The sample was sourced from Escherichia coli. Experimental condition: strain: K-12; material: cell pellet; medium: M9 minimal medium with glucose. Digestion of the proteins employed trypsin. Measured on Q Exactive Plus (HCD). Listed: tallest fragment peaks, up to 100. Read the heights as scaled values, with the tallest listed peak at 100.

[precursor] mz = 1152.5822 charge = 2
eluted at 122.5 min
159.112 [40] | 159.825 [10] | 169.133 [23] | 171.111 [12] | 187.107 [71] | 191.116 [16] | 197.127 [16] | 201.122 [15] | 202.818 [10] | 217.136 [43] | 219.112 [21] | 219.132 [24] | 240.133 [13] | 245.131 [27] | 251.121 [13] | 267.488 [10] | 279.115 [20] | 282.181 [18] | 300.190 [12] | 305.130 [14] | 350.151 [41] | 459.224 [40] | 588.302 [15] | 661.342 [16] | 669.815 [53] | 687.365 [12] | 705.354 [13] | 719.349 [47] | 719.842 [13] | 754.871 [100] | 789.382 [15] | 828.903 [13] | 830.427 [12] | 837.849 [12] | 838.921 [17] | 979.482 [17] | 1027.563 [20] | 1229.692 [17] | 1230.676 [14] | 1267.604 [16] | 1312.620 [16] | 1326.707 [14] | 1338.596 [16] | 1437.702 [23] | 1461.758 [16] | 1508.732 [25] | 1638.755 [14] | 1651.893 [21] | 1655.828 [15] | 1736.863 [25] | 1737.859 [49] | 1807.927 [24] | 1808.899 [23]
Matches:
  SVLPVFDTAAIHAEDAVAFMLS - 60%
  none of these - 40%
Neutral mass: 2303.150 Da
Fragment annotation: y2 +LS = 219.132, b2 +SV = 187.107, b3 +L = 300.190, b17 = 1736.863, b18 +A = 1807.927, y2-H2O = 201.122, b3-H2O = 282.181, a2 = 159.112, b17 M+1 = 1737.859